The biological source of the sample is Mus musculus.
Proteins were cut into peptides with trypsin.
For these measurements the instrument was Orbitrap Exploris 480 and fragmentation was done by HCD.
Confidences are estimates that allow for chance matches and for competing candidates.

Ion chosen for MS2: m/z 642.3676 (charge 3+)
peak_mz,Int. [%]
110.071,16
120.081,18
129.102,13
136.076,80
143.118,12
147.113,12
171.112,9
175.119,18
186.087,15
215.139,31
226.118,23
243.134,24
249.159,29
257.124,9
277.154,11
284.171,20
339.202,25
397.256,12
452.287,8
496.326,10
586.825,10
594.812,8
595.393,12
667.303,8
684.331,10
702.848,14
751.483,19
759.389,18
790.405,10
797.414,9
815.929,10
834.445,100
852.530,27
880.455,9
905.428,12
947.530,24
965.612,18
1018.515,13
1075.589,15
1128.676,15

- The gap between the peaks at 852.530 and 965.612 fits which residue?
  It works out to 113.082, which fits leucine or isoleucine (L/I) (residue mass 113.084).

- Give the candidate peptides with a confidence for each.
  IEANAGQLYLTGVVVLHK
Assignment confidence: 0.99
Could also be: none found

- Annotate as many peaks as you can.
  imm(Y) at 136.076, a2 at 215.139, internal LY-CO at 249.159, y8 at 852.530, b2 at 243.134, y2 at 284.171, y7 at 751.483, y9 at 965.612, imm(H) at 110.071, internal AN at 186.087, y10 at 1128.676, y1-H2O at 129.102, y1 at 147.113, y5 at 595.393, y3 at 397.256, internal LY at 277.154, b7 at 684.331, y4 at 496.326, internal ANA at 257.124, b8 at 797.414, b7-NH3 at 667.303
Further peaks fit a co-eluting peptide: LPQLPITNFSR (2+, m/z 643.37): y1 at 175.119, b3 at 339.202, b4 at 452.287, y7 at 834.445, y8 at 947.530, y9 at 1075.589